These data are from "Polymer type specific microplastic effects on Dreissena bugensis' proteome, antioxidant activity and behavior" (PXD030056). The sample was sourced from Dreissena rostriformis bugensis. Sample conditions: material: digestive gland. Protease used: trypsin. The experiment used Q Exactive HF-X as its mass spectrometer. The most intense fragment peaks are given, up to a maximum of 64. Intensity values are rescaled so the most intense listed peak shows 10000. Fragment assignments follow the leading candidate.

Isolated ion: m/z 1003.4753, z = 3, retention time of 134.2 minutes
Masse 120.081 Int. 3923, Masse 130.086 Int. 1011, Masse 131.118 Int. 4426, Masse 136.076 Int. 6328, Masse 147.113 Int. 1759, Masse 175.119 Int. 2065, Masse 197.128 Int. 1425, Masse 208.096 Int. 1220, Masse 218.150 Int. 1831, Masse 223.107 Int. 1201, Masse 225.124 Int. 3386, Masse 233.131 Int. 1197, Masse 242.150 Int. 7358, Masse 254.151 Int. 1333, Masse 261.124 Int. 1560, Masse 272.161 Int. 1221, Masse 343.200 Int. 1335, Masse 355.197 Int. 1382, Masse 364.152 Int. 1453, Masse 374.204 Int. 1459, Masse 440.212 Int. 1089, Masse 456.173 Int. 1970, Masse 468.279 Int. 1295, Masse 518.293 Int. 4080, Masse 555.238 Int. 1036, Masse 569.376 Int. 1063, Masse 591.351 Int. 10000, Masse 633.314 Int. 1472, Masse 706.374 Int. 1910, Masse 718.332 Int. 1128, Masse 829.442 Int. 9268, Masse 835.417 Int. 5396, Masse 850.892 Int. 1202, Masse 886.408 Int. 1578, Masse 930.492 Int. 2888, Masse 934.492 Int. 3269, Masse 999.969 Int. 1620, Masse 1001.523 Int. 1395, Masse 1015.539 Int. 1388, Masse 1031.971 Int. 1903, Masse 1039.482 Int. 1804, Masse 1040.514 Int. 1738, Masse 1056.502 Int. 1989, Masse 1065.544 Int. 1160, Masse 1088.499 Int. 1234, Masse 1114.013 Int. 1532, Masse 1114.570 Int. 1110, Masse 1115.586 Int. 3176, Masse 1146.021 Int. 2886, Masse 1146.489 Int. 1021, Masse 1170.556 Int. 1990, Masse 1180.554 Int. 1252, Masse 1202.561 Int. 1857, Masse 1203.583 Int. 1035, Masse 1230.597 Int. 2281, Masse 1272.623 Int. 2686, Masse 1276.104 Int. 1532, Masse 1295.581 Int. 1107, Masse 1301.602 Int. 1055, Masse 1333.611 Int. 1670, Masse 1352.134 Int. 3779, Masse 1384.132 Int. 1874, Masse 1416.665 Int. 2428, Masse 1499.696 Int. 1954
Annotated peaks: {"829.442": "y7", "242.150": "b2", "136.076": "Imm-Y", "518.293": "y4", "225.124": "b2-NH3", "1115.586": "y10", "930.492": "y8", "1416.665": "y12", "1230.597": "y11", "175.119": "y1", "1384.132": "y23++", "1333.611": "y22++", "1276.104": "y21++", "633.314": "y5", "1001.523": "y9", "343.200": "b3", "440.212": "b4-H2O", "1301.602": "b22-H2O++"}
First choice: LQTDYIDLYQAHMWDNATPVDETLR (99%)
Formula: C133H198N34O44S
Theoretical neutral mass: 3007.4022 Da
Error: +0.6 ppm
Share of listed intensity explained: 37%
Bonds covered: 12 of 24
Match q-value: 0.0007
Order taken from the database: L1-Q2, Y5-M13, P19-V20, E22-L24